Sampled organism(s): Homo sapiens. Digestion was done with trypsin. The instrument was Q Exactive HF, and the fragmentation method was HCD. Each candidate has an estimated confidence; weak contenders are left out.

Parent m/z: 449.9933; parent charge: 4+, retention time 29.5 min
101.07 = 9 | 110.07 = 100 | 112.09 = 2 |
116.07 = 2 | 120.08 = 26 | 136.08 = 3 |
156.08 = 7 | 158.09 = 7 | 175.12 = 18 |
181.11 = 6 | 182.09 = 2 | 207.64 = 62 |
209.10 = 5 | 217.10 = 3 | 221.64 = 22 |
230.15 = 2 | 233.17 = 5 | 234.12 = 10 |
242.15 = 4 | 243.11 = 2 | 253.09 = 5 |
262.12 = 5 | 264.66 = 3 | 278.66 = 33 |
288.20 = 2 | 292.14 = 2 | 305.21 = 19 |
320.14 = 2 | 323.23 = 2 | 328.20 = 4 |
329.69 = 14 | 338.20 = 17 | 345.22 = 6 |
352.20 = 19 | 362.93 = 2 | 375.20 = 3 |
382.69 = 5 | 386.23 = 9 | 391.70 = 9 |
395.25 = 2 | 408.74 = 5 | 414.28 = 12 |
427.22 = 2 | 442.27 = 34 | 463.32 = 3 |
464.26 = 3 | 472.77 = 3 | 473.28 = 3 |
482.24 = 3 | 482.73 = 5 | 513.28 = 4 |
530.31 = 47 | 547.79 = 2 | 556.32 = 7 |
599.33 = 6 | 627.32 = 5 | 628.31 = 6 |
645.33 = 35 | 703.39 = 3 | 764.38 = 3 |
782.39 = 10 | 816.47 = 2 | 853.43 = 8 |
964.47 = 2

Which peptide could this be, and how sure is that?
{"[TMTpro]-HNFLQAHN[Deamidated]GQGLR": "99%"}

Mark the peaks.
101.07 Imm-Q; 110.07 Imm-H; 112.09 Imm-R-NH3; 120.08 Imm-F; 158.09 y1-NH3; 175.12 y1; 181.11 internal AH-CO; 209.10 internal AH; 221.64 b1²⁺; 234.12 internal NF-CO; 242.15 internal LQ; 243.11 internal GQG; 253.09 internal HN[Deamidated]; 262.12 internal NF; 278.66 b2²⁺; 288.20 y2; 305.21 intact tag; 328.20 y3-NH3; 345.22 y3; 352.20 b3²⁺; 375.20 internal NFL; 391.70 y7²⁺; 408.74 b4²⁺; 414.28 a1; 427.22 y8²⁺; 442.27 b1; 464.26 b5-NH3²⁺; 472.77 b5²⁺; 473.28 y4; 482.73 y9-NH3²⁺; 513.28 y5-NH3; 530.31 y5; 547.79 y10²⁺; 556.32 b2; 628.31 y6-NH3; 645.33 y6; 703.39 b3; 782.39 y7; 816.47 b4; 853.43 y8; 964.47 y9-NH3